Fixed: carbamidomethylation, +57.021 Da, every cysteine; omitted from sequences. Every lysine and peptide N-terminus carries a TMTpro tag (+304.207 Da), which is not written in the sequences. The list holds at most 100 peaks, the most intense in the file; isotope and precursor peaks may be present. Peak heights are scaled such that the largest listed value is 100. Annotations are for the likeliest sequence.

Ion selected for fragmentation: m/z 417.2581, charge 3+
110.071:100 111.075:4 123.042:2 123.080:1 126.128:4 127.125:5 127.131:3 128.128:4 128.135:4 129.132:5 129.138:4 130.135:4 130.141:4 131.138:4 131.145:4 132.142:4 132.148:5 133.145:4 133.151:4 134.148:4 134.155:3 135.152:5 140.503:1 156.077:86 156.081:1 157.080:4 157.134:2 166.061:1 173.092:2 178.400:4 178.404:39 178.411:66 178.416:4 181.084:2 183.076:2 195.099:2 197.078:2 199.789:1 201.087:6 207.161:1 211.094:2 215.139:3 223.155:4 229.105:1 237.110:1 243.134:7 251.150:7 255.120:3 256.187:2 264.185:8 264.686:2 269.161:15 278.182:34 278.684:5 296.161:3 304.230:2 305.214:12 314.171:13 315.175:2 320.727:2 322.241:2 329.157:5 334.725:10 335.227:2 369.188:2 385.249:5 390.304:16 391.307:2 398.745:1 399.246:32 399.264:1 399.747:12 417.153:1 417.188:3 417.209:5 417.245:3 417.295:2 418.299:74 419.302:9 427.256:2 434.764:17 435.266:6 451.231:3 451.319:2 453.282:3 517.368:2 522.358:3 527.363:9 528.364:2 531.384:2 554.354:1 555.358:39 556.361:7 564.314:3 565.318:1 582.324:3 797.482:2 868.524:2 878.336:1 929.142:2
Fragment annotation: 156.077 = y1 +H | 269.161 = y2 +L | 453.282 = y4 +AL | 582.324 = y5 +E | 555.358 = b2 +LH | 278.182 = b2++ | 334.725 = b3++ +I | 797.482 = b4 +E | 399.246 = b4++ | 868.524 = b5 +A | 434.764 = b5++ | 251.150 = y2-H2O | 564.314 = y5-H2O | 390.304 = a1 | 527.363 = a2 | 173.092 = int. EA-CO | 183.076 = int. EA-H2O | 201.087 = int. EA | 215.139 = int. IE-CO | 243.134 = int. IE | 296.161 = int. IEA-H2O | 314.171 = int. IEA | 427.256 = int. IEAL | 451.231 = int. HIEA | 110.071 = Imm-H | 305.214 = intact tag | 126.128 = tag reporter | 127.125 = tag reporter | 127.131 = tag reporter | 128.128 = tag reporter | 128.135 = tag reporter | 129.132 = tag reporter | 129.138 = tag reporter | 130.135 = tag reporter | 130.141 = tag reporter | 131.138 = tag reporter | 131.145 = tag reporter | 132.142 = tag reporter | 132.148 = tag reporter | 133.145 = tag reporter | 133.151 = tag reporter | 134.148 = tag reporter | 134.155 = tag reporter | 135.152 = tag reporter | 111.075 = Imm-H M+1 | 157.080 = y1 M+1 | 278.684 = b2++ M+1 | 315.175 = int. IEA M+1 | 335.227 = b3++ M+1 | 391.307 = a1 M+1 | 399.747 = b4++ M+1 | 435.266 = b5++ M+1 | 528.364 = a2 M+1 | 556.361 = b2 M+1 | 565.318 = y5-H2O M+1
Hits:
1) LHIEALLH	confident
Mods: only the fixed ones
Molecular formula: C52[13C]7H97N13[15N]2O14
Precursor error: +0.8 ppm
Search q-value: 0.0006
Source protein: Insulin-degrading enzyme (IDE, P14735)
Residues: 723-730
Neutral mass: 1248.752 Da
Peptide ends: one end was not made by the enzyme
Order not fixed by the main ion series: L1-H2

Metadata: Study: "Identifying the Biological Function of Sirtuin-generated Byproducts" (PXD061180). The sample is from Homo sapiens. Conditions of this sample: strain: HCT116; material: cell lysate; extract: soluble fraction after 48-58 °C heat gradient; multiplexed treatments: water control, O-acetyl-ADP-ribose, ADP-ribose, nicotinamide, NAD, AMP (1 mM each). The digest was prepared with trypsin. MS2 spectra: HCD, acquired on Orbitrap Fusion Lumos.